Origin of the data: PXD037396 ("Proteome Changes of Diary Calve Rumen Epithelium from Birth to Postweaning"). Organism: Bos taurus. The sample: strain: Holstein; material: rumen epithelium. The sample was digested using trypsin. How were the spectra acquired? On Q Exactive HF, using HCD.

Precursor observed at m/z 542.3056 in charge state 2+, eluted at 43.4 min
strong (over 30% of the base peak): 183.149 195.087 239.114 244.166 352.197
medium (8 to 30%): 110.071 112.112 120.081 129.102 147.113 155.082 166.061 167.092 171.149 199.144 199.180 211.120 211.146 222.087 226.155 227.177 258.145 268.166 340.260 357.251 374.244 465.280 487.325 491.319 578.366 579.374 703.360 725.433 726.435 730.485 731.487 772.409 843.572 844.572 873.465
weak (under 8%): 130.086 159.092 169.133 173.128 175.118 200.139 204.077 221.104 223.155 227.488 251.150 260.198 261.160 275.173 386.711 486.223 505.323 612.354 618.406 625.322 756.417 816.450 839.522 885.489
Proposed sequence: [Delta:H(2)C(2)]-LAGLEDALQK - 85%
PTMs: an acetaldehyde adduct on the N-terminus
Mass error: -0.5 ppm
Intensity explained: 21%
Backbone bonds with an ion: 6 of 9
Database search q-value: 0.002
Fragment assignments:
112.112 a1
129.102 y1-H2O
130.086 y1-NH3
147.113 y1
183.149 a2
211.146 b2
258.145 y2-NH3
268.166 b3
275.173 y2
625.322 b6
703.360 y6
816.450 y7
873.465 y8